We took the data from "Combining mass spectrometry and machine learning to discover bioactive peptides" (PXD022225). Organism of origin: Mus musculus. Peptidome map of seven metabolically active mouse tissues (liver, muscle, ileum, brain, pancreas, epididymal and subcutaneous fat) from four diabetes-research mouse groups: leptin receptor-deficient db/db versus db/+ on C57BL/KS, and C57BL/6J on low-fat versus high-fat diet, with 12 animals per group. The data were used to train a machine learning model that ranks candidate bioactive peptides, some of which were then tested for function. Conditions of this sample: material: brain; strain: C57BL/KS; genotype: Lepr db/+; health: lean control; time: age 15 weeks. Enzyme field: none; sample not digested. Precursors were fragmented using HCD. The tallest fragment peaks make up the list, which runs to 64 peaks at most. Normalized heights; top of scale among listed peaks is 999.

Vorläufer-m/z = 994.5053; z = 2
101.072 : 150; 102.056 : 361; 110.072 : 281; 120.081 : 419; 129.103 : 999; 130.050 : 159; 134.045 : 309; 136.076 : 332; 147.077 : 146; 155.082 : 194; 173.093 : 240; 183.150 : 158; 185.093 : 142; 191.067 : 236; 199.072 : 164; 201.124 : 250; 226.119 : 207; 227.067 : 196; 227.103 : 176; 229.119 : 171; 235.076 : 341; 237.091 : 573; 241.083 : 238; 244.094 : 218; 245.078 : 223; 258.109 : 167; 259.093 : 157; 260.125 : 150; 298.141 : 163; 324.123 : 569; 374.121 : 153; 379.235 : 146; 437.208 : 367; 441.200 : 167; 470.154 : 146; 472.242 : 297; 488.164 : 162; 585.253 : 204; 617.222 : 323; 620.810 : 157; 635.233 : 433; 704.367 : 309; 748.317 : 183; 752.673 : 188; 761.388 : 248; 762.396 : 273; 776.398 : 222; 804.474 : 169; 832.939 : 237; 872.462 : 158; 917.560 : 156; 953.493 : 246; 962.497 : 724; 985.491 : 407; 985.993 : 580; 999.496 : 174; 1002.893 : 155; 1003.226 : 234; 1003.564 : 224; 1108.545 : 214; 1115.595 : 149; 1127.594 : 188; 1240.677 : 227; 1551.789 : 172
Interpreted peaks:
y2 237.091
y3 324.123
y4 437.208
y7 704.367
y8 761.388
y10 999.496
y11 1127.594
y12 1240.677
y16++ 872.462
b2 245.078
b3 374.121
b4 488.164
b5 635.233
b6 748.317
b14 1551.789
b14++ 776.398
b15++ 832.939
y2-CH4SO 173.093
y3-CH4SO 260.125
b2-H2O 227.067
b4-H2O 470.154
b5-H2O 617.222
b9-H2O 1108.545
a1 102.056
p-CH4SO++ 962.497
p-H2O++ 985.491
p-NH3++ 985.993
int(GP) 155.082
int(LS) 201.124
int(SM[Oxidation]) 235.076
int(EN) 244.094
imm H 110.072
imm F 120.081
Proposed sequence: EDENFILKHTGPGILSM[Oxidation]A [secure]
Mods: oxidation on M17; Protein: Peptidyl-prolyl cis-trans isomerase A (Ppia, P17742); Protein positions: 84-101; Taxon: Mus musculus; Residues whose order the peaks leave open: E1-D2, H9-T10, P12-I14, M17-A18